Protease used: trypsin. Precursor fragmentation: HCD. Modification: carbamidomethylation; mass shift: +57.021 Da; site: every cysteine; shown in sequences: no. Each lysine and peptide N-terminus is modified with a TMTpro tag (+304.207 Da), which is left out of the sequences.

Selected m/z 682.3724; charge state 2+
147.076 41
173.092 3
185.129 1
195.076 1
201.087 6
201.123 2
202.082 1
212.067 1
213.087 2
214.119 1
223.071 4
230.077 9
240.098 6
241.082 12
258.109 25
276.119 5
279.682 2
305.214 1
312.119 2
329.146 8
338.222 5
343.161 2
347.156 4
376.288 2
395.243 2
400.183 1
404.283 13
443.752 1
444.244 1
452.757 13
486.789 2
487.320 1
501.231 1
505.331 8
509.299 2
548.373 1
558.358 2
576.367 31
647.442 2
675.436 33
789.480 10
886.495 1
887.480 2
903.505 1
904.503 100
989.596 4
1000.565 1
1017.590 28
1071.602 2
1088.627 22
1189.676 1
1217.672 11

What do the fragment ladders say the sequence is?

The precursor sits at m/z 682.3724 with charge 2+, so the neutral mass is 1362.730 Da.

Reading from the C-terminal end, the y series starts at water plus a proton (19.018):
y1 147.076: +128.058 = Q
y2 276.119: +129.043 = E
y3 347.156: +71.037 = A
Taking the last y ion from MH+ leaves 1016.58 = a stretch that the mass alone does not identify

b ladder as read from the N-terminus, with a proton (1.007) as the base:
b1 404.283: +403.276 = V with the terminal +304.21
b2 505.331: +101.048 = T
b3 576.367: +71.036 = A
b4 675.436: +99.069 = V
b5 789.480: +114.044 = N
b6 904.503: +115.023 = D
b7 1017.590: +113.087 = L/I
b8 1088.627: +71.037 = A
b9 1217.672: +129.045 = E
From: last b ion; to: whole peptide (MH+ - H2O); difference: 128.05 = Q

This spectrum was matched to VTAVNDIAEQ, which has a computed mass of 1362.732 Da. Note that the steps do not separate L from I.

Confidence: secure
Assigned peaks:
ion	m/z
y1+	147.076
TA internal	173.092
IA internal	185.129
AE internal	201.087
ND-CO internal	202.082
VN internal	214.119
ND internal	230.077
y2-H2O+	258.109
y2+	276.119
cleaved tag	305.214
y3-H2O+	329.146
NDI internal	343.161
y3+	347.156
a1+	376.288
AVND internal	400.183
b1+	404.283
b2-H2O+	487.320
b2+	505.331
a3+	548.373
b3-H2O+	558.358
b3+	576.367
a4+	647.442
b4+	675.436
b5+	789.480
b6-H2O+	886.495
b6-NH3+	887.480
b6+	904.503
a7+	989.596
b7-NH3+	1000.565
b7+	1017.590
b8-NH3+	1071.602
b8+	1088.627
a9+	1189.676
b9+	1217.672